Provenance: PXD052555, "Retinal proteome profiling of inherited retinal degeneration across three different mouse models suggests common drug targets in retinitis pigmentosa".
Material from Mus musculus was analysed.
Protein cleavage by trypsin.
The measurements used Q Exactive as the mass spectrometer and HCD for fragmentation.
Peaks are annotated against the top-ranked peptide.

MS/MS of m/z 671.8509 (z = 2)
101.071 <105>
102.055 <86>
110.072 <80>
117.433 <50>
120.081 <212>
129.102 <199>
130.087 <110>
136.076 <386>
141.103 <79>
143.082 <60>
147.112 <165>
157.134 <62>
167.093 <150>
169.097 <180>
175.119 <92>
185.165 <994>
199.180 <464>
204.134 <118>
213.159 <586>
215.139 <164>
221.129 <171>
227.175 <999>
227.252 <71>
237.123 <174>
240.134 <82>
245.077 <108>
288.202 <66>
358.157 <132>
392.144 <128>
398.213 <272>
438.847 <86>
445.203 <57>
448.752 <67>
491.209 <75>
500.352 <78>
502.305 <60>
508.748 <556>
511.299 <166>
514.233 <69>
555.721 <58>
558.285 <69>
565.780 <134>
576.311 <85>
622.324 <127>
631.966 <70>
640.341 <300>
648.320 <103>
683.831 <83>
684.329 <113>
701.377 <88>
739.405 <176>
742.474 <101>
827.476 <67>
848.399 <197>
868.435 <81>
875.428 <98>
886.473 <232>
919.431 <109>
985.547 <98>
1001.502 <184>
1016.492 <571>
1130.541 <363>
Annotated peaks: 147.112 -> y1 | 204.134 -> y2 | 398.213 -> y3 | 511.299 -> y4 | 640.341 -> y5 | 739.405 -> y6 | 886.473 -> y7 | 1001.502 -> y8 | 1130.541 -> y9 | 565.780 -> y9 2+ | 622.324 -> y10 2+ | 213.159 -> b2 | 129.102 -> y1-H2O | 130.087 -> y1-NH3 | 185.165 -> a2 | 358.157 -> int LED | 392.144 -> int EDF | 102.055 -> imm E | 110.072 -> imm H | 120.081 -> imm F
Call: VLEDFVEIH[Carbamidomethyl]GK (90%)
Formula: C61H95N15O19
Precursor error: -4.2 ppm
Bond coverage: 10 of 10
Protein's organism: Mus musculus
Stretches of unproven order: none